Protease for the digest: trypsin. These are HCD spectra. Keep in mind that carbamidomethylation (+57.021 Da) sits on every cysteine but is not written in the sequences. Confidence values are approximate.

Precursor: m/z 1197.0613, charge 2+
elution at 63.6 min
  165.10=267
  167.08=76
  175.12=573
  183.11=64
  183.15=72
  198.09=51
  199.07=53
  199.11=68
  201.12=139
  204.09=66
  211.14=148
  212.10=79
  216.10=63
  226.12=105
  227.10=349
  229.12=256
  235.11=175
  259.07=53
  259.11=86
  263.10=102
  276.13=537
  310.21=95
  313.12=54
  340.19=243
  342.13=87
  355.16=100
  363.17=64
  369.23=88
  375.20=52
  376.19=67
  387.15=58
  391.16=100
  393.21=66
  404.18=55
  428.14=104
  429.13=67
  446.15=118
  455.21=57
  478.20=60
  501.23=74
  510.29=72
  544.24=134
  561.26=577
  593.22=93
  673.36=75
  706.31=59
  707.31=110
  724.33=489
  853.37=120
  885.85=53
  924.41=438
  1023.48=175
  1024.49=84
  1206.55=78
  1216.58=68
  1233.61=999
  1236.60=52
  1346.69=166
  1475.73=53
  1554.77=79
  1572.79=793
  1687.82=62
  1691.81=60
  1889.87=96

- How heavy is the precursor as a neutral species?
  The calculation (m/z − 1.00728) × 2 returns 2392.108 Da.

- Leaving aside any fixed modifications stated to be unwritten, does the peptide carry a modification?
  Modifications to report: none.

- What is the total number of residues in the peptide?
  Length: 21 residues.

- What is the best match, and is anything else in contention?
  #1 LDFQSDDPELPLVAEYPSSDR (0.99)

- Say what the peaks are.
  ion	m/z
y1	175.12
int. LP-CO	183.15
int. QS-H2O	198.09
int. PE-CO	199.11
a2	201.12
int. LP	211.14
int. QS	216.10
int. PE	227.10
b2	229.12
int. DF-CO	235.11
int. DF	263.10
int. FQ	276.13
int. PLV	310.21
int. PEL	340.19
int. DPE	342.13
int. FQS	363.17
b3	376.19
int. PSSD	387.15
int. DFQ	391.16
int. QSDD	446.15
int. DPEL	455.21
int. PLVAE	510.29
y5-NH3	544.24
y5	561.26
int. PLVAEY	673.36
b6	706.31
y6-NH3	707.31
y6	724.33
y7	853.37
y8	924.41
y9	1023.48
y11-NH3	1216.58
y11	1233.61
y12	1346.69
y13	1475.73
y14-H2O	1554.77
y14	1572.79
y15	1687.82
y17	1889.87